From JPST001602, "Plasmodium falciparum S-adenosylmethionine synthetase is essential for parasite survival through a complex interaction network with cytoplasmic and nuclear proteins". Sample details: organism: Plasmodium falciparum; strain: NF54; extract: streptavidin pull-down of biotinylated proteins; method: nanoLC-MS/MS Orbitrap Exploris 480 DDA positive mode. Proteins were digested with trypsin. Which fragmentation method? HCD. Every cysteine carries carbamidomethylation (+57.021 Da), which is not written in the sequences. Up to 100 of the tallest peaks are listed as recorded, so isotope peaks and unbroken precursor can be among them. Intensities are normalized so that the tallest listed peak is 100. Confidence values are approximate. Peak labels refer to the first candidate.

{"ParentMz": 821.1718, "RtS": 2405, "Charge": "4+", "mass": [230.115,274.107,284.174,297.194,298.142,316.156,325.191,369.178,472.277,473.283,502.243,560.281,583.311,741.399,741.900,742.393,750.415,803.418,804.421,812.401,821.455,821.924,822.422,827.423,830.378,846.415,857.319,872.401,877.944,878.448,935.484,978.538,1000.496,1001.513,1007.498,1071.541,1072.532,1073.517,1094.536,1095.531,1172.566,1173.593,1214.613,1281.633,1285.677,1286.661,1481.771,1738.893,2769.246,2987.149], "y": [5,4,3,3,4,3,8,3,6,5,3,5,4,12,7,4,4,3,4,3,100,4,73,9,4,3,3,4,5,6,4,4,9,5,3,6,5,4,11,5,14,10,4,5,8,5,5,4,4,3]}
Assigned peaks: 284.174 = y2, 1071.541 = y9, 1172.566 = y10, 1285.677 = y11, 1481.771 = y13, 741.399 = y13++, 827.423 = y15++, 877.944 = y16++, 803.418 = y31++++, 230.115 = b3, 830.378 = b9, 1000.496 = b11, 1214.613 = b13, 325.191 = b4-H2O, 274.107 = internal-TGD, 369.178 = internal-GDPV, 741.900 = y13++ iso1, 878.448 = y16++ iso1
Rank 1: AASILSDGDIGVDISLTGDPVITASYLESHHK
How sure: good, 90%
Competing matches: nothing close
Mods: none
Molecular formula: C143H229N37O51
Calculated mass: 3280.6463 Da
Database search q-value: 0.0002
Neutral mass: 3280.658 Da
Order not fixed by the main ion series: A2-S3, I4-D9, I10-G11, V12-D13, I14-L16, G18-D19, P20-V21, A24-H30, H31-K32